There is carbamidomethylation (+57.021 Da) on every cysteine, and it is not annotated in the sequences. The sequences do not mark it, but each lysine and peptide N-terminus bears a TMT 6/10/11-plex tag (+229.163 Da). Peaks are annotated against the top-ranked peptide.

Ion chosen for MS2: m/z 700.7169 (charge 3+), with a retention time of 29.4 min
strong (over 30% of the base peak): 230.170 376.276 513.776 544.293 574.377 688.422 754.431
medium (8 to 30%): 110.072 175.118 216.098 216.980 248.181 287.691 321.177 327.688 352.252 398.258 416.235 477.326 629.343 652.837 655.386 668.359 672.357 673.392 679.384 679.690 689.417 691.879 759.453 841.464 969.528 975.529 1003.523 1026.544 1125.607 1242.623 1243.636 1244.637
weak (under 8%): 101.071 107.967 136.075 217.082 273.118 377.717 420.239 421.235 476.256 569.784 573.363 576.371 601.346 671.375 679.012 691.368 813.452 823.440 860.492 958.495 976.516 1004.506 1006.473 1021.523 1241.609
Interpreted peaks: Imm-Q (101.071); int. SQ (216.098); int. DT (217.082); cleaved tag (230.170); int. SQG (273.118); y3^2 (287.691); y1 (376.276); b2 (416.235); y2 (477.326); b4 (544.293); y3 (574.377); y4 (688.422); b6 (754.431); y5 (759.453); b7 (841.464); y7-NH3 (958.495); b8 (969.528); y7 (975.529); b9 (1026.544); b10 (1125.607)
Match: AN(deam)GAPISQGVDTANPTK (0.98)
PTMs: deamidation on N2
Calculated monoisotopic mass: 2099.1264 Da
Backbone bonds with an ion: 12 of 16
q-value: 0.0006

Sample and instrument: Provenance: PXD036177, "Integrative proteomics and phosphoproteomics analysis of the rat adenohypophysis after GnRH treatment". The origin of the sample is Rattus norvegicus. The protein sample was treated with trypsin for digestion. Instrument used: Q Exactive HF. Fragmentation used: HCD.